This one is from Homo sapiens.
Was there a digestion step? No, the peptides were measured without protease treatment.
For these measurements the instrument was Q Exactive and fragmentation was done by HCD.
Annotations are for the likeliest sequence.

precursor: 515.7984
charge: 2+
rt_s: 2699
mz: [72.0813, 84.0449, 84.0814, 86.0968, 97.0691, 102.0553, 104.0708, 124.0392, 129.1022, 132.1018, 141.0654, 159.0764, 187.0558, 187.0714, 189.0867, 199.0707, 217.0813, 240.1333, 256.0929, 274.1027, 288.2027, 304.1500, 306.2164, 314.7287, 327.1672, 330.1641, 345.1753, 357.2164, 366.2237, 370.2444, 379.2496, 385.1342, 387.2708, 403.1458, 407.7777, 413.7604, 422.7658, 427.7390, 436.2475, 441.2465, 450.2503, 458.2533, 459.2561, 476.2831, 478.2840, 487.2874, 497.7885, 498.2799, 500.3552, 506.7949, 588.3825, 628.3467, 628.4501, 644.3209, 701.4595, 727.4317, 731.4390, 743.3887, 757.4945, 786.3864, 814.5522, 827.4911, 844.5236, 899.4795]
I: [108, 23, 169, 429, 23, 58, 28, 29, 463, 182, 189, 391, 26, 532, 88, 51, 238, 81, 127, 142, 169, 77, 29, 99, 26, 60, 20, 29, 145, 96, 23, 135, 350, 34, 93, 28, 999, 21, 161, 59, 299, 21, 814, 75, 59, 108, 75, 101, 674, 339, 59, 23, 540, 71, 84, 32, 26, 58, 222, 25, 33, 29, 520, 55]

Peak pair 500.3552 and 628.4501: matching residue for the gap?
The separation is 128.0949, consistent with lysine (K) at residue mass 128.0950.

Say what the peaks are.
| m/z | ion |
|---|---|
| 132.1018 | y1 |
| 288.2027 | y2 |
| 387.2708 | y3 |
| 500.3552 | y4 |
| 628.4501 | y5 |
| 314.7287 | y5^2+ |
| 757.4945 | y6 |
| 379.2496 | y6^2+ |
| 844.5236 | y7 |
| 422.7658 | y7^2+ |
| 487.2874 | y8^2+ |
| 187.0714 | b2 |
| 274.1027 | b3 |
| 403.1458 | b4 |
| 644.3209 | b6 |
| 743.3887 | b7 |
| 450.2503 | b8^2+ |
| 370.2444 | y3-NH3 |
| 306.2164 | y5-NH3^2+ |
| 827.4911 | y7-NH3 |
| 413.7604 | y7-H2O^2+ |
| 478.2840 | y8-H2O^2+ |
| 256.0929 | b3-H2O |
| 385.1342 | b4-H2O |
| 441.2465 | b8-H2O^2+ |
| 159.0764 | a2 |
| 506.7949 | p-H2O^2+ |
| 189.0867 | int ES-CO |
| 199.0707 | int ES-H2O |
| 217.0813 | int ES |
| 327.1672 | int SEK-H2O |
| 345.1753 | int SEK |
| 72.0813 | imm. V |
| 84.0449 | imm. E-H2O |
| 84.0814 | imm. K-NH3 |
| 86.0968 | imm. L/I |
| 102.0553 | imm. E |

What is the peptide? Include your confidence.
#1 GESEKLVRL (prob. 99%)

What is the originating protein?
Katanin p60 ATPase-containing subunit A-like 1 (KATNAL1, Q9BW62), residues 283 to 291; number of other genes with the same peptide: 1.

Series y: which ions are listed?
y1, y2, y3, y4, y5, y6, y7 and y8.